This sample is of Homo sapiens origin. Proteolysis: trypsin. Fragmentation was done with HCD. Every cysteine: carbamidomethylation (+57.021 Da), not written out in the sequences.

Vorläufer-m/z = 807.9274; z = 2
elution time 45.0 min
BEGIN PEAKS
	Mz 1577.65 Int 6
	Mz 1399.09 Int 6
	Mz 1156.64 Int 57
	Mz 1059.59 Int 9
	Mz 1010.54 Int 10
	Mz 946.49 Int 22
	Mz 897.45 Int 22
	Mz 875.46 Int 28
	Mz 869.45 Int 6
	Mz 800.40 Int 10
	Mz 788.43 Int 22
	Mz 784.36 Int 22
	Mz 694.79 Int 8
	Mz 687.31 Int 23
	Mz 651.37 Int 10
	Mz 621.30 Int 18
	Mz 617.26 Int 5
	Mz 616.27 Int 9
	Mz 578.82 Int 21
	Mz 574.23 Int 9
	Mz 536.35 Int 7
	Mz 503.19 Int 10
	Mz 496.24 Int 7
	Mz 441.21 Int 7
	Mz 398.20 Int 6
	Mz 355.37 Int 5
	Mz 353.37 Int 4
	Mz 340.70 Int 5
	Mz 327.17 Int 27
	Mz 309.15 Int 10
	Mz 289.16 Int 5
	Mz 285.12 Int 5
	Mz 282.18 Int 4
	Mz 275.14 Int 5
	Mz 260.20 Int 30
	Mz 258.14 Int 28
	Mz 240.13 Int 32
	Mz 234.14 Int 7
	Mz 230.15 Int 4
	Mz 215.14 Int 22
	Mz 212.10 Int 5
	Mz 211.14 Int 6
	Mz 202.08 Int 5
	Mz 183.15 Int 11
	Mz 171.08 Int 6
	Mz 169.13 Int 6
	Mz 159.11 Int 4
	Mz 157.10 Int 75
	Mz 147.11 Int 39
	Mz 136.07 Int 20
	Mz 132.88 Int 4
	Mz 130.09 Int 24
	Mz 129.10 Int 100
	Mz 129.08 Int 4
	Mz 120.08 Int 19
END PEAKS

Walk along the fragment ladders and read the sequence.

A precursor at m/z 807.9274 with charge 2+ means a neutral mass of 1613.840 Da.

Stepping through the y ions from the C-terminus, beginning from water plus a proton (19.018):
y1 147.11: +128.09 = K
y2 260.20: +113.09 = L/I
y? 651.37: +391.17 = a stretch of undetermined residues
y? 788.43: +137.06 = H
y? 875.46: +87.03 = S
y? 946.49: +71.03 = A
y? 1059.59: +113.10 = L/I
y? 1156.64: +97.05 = P
End of the y ladder to MH+: 458.21 = a stretch of undetermined residues

For the b series, read from the N-terminus and start from a proton (1.007):
b? 157.10: +156.09 = a mass that would fit R, or G + V
b? 258.14: +101.04 = T

From b 258.14, y 1156.64 and the neutral mass: 201.07 = a mass that would fit N + S

These singly charged ions give only part of the sequence: [156.09]T[201.07]PLASH[391.17]LK. Read L as L or I.

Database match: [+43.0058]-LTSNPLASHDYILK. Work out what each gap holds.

Gap 156.09 -> [+43.0058]-L (156.090)
Gap 201.07 -> SN (201.075)
Gap 391.17 -> DYI (391.174)
Calculated mass 1613.841 Da; observed 1613.840 Da.

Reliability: 0.99
Fragment matches: {"y1 +K": 147.11, "y2 +L": 260.20, "y5 +DYI": 651.37, "y6 +H": 788.43, "y7 +S": 875.46, "y8 +A": 946.49, "y9 +L": 1059.59, "y10 +P": 1156.64, "y10++": 578.82, "b1 +[+43.0058]-L": 157.10, "b2 +T": 258.14, "y1-NH3": 130.09, "b2-H2O": 240.13, "b3-H2O": 327.17, "b4-H2O": 441.21, "a1": 129.10, "a2": 230.15, "PL-CO internal": 183.15, "SN internal": 202.08, "PL internal": 211.14, "NP internal": 212.10, "PLA internal": 282.18, "SHDY internal": 503.19, "PLASHD internal": 621.30, "imm Y": 136.07}